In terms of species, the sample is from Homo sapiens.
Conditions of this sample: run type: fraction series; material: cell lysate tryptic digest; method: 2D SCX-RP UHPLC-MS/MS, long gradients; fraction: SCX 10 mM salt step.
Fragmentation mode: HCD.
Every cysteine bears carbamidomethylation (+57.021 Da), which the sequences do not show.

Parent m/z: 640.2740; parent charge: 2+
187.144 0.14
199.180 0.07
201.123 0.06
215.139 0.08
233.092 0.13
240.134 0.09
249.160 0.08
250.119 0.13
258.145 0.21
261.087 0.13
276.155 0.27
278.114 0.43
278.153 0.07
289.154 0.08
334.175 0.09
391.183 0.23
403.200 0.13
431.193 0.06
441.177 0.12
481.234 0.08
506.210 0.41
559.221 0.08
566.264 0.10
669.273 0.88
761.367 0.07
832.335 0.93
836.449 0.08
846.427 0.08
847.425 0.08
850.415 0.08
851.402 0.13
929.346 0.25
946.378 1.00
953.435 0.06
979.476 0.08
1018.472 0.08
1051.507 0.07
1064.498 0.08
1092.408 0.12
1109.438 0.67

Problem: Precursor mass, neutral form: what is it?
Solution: That works out to 1278.533 Da: (m/z − 1.00728) × 2.

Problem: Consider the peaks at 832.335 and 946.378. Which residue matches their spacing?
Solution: gap=114.043; residue=asparagine (N); residue mass=114.043

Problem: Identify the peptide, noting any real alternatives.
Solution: GLYNYYDDEK
Chance of being right: 0.99

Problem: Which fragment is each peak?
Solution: internal YN-CO at 250.119, y2-H2O at 258.145, y2 at 276.155, internal YN at 278.114, b3 at 334.175, y3 at 391.183, b4-NH3 at 431.193, internal YNY at 441.177, y4 at 506.210, y5 at 669.273, y6 at 832.335, y7-NH3 at 929.346, y7 at 946.378, y8-NH3 at 1092.408, y8 at 1109.438